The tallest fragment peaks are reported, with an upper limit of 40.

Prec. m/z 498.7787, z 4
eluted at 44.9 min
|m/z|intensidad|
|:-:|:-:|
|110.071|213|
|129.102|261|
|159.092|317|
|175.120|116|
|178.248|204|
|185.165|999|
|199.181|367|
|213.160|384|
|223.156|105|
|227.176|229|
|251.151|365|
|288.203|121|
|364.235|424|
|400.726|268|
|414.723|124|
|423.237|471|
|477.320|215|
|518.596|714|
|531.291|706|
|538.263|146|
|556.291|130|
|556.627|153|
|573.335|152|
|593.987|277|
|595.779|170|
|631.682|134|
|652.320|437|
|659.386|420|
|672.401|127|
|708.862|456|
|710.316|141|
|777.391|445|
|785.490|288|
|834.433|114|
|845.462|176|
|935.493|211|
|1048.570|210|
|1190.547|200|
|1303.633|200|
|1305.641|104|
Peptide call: VILLHLIDDDWKENLR
Certainty: confident
Modified residues: none
Chemical formula: C91H146N24O26
Calculated monoisotopic mass: 1991.0840 Da
Intensity explained: 82%
Cleavages seen: 13 of 15
Protein: Protein translocase subunit SecA (secA, A0A0T7APW0)
Precursor neutral mass: 1991.086 Da
Residues whose order the peaks leave open: E13-N14
Marked peaks: 175.120 = y1 +R; 288.203 = y2 +L; 531.291 = y4 +EN; 659.386 = y5 +K; 845.462 = y6 +W; 423.237 = y6^2+; 538.263 = y8^2+ +DD; 1190.547 = y9 +D; 595.779 = y9^2+; 1303.633 = y10 +I; 652.320 = y10^2+; 708.862 = y11^2+ +L; 777.391 = y12^2+ +H; 518.596 = y12^3+; 556.291 = y13^3+ +L; 593.987 = y14^3+ +L; 631.682 = y15^3+ +I; 213.160 = b2 +VI; 414.723 = y6-NH3^2+; 185.165 = a2; 199.181 = IL-CO internal; 223.156 = LH-CO internal; 227.176 = IL internal; 251.151 = LH internal; 364.235 = LLH internal; 477.320 = ILLH internal; 110.071 = imm H; 159.092 = imm W; 556.627 = y13^3+ iso1

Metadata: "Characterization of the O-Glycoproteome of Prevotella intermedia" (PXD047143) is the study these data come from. Organism of origin: Prevotella intermedia ATCC 25611 = DSM 20706. Sample details: strain: ATCC 25611. Digest: trypsin. Acquired on Orbitrap Fusion Lumos.